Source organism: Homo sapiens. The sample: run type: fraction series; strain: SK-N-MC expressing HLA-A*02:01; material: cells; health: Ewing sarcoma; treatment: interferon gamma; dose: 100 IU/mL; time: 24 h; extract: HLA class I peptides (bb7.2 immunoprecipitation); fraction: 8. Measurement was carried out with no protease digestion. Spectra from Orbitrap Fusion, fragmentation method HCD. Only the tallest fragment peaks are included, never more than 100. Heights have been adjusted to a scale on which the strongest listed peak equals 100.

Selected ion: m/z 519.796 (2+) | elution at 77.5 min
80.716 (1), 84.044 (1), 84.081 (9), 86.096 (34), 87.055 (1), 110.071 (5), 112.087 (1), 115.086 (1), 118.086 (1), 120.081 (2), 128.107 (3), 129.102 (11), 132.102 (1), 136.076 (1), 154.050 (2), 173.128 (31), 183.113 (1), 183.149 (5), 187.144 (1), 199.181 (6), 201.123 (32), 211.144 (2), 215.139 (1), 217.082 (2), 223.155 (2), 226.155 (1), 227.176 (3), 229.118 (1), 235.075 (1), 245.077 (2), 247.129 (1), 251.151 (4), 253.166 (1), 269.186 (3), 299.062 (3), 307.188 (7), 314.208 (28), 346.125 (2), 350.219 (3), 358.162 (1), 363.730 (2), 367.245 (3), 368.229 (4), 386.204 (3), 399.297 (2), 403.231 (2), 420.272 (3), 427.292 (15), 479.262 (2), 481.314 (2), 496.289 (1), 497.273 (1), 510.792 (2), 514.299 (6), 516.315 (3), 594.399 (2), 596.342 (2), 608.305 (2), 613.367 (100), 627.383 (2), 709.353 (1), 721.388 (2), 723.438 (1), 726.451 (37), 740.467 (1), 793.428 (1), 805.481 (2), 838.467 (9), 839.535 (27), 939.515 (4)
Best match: VTDEILHLV
Probability correct: 0.99
Chemical formula: C47H79N11O15
Calculated monoisotopic mass: 1037.5757 Da
Intensity explained: 29%
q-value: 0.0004
Peak assignments: imm(L/I) = 86.096 | b2 = 201.123 | a2 = 173.128 | y7 = 838.467 | imm(H) = 110.071 | y8 = 939.515 | y3 = 368.229 | y3-18 = 350.219 | prec-18^2 = 510.792 | y4 = 481.314 | int TDE = 346.125 | y5 = 594.399 | int DEI = 358.162 | y1 = 118.086 | y6 = 723.438 | imm(E-18) = 84.044 | b2-18 = 183.113